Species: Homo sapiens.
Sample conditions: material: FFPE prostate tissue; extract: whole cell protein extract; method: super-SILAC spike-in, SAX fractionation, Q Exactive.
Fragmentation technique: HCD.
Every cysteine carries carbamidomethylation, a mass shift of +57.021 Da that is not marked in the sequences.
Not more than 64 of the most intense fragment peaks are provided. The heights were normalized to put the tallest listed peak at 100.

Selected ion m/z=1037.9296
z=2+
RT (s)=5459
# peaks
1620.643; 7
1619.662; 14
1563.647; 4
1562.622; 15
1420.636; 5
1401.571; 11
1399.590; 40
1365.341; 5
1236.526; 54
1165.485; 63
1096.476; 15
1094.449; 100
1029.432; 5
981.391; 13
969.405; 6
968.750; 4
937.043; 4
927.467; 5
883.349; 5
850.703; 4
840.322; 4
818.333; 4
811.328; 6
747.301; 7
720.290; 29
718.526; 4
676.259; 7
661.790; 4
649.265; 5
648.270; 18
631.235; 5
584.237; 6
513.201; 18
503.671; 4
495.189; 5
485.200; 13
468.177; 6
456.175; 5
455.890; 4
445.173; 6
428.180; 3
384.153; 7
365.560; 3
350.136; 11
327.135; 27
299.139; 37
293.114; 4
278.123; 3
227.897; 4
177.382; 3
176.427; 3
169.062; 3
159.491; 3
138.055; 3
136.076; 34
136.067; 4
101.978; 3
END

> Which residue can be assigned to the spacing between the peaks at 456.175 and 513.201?
Subtraction gives 57.026, which matches the residue mass of glycine (G) (57.021).

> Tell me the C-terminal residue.
That is aspartate (D).

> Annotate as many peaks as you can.
720.29 (y7); 883.35 (y8); 1094.45 (y11); 1165.49 (y12); 1236.53 (y13); 1399.59 (y14); 1562.62 (y15); 1619.66 (y16); 327.14 (b2); 456.18 (b3); 513.20 (b4); 676.26 (b5); 981.39 (b8); 495.19 (b4-H2O); 299.14 (a2); 428.18 (a3); 485.20 (a4); 648.27 (a5); 293.11 (int YE); 350.14 (int YEG); 384.15 (int GYY); 136.08 (imm Y)

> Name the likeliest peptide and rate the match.
YYEGYYAAGPGYGGRNDSD
Reliability: 0.99
Next best: none in contention

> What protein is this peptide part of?
Lipoma-preferred partner (LPP, Q93052), residues 296 to 314.

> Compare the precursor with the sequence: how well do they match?
theoretical_mz=1037.9243; error=+5.1 ppm.

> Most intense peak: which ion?
m/z 1094.449 = y11; the last 11 residues (GPGYGGRNDSD), charge 1+.